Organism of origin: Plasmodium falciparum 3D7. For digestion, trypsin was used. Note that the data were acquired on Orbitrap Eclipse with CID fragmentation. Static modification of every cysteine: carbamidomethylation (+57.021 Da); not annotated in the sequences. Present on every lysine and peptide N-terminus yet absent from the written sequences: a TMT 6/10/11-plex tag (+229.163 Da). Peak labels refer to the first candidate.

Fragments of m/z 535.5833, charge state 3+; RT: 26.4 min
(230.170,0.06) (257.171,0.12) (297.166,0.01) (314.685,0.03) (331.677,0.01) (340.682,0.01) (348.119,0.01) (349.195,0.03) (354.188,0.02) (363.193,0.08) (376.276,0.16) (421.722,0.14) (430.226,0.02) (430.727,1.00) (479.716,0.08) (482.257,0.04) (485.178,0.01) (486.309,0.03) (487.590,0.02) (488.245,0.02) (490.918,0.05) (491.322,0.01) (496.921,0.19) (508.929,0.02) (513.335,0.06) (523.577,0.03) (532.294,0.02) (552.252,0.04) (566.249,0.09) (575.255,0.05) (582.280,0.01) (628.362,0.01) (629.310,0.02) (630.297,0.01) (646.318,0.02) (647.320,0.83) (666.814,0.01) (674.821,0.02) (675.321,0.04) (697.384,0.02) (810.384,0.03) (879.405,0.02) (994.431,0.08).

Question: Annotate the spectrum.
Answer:
- y1 +K, 376.28
- y2 +H, 513.34
- y2++, 257.17
- y3 +D, 628.36
- y3++, 314.69
- y5++ +YS(+79.97), 479.72
- b3 +NST, 532.29
- b4 +D, 647.32
- b5 +Y, 810.38
- y4-H3PO4, 697.38
- y4-H3PO4++, 349.20
- y5-H3PO4++, 430.73
- y6-H3PO4++, 488.25
- y8-H3PO4++, 582.28
- b4-H2O, 629.31
- b4-NH3, 630.30
- b6-H3PO4, 879.41
- b7-H3PO4, 994.43
- b8-H3PO4++, 566.25
- intact tag, 230.17

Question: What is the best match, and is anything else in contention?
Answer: NSTDYS(+79.97)DHK
Estimated confidence: secure, 99%
Also possible: none found

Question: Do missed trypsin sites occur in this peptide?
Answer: Zero missed sites.